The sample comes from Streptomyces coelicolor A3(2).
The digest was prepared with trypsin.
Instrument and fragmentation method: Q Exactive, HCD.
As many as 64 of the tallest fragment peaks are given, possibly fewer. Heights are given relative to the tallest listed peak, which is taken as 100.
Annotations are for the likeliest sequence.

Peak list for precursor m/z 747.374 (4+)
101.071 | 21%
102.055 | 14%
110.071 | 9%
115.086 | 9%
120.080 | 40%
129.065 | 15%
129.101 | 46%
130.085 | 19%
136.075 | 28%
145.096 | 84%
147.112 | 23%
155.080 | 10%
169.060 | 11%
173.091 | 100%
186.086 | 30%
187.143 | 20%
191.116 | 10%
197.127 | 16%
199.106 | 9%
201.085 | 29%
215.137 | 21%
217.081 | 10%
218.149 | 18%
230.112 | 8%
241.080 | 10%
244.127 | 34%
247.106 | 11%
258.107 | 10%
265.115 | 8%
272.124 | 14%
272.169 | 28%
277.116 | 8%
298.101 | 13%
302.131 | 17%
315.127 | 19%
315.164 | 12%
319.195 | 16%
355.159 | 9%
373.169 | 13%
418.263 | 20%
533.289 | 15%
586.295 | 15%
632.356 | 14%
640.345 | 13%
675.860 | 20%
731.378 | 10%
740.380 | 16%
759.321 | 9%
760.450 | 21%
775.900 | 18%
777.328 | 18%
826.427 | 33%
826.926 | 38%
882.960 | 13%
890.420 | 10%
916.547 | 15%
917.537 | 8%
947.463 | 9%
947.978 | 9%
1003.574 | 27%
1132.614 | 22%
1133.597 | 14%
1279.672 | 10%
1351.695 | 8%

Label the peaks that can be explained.
101.071 (imm(Q)), 102.055 (imm(E)), 120.080 (imm(F)), 129.101 (y1-18), 130.085 (y1-17), 136.075 (imm(Y)), 145.096 (a2), 147.112 (y1), 155.080 (b2-18), 173.091 (b2), 186.086 (internal-GQ), 187.143 (internal-TL-28), 197.127 (internal-TL-18), 201.085 (internal-AE), 215.137 (internal-TL), 217.081 (internal-SE), 218.149 (y2), 230.112 (internal-AAS), 244.127 (b3), 247.106 (internal-YT-18), 258.107 (internal-QE), 265.115 (internal-YT), 272.124 (internal-AEA), 277.116 (internal-FE), 302.131 (internal-TAE), 315.127 (internal-GQE), 315.164 (b4), 319.195 (y3), 373.169 (internal-TAEA), 418.263 (y4), 533.289 (y5), 632.356 (y6), 640.345 (y12^2), 675.860 (y13^2), 731.378 (y21^3), 740.380 (y14^2), 760.450 (y7), 775.900 (y15^2), 777.328 (b8-18), 826.427 (y16^2), 826.926 (y16^2+i), 882.960 (y17^2), 890.420 (b9-18), 916.547 (y9), 1003.574 (y10), 1132.614 (y11), 1279.672 (y12)

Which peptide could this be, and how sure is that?
TAAASEYTLGQEITAEAFESGVKVDVTAK
Reliability: 99%

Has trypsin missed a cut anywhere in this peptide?
1 missed: after K23.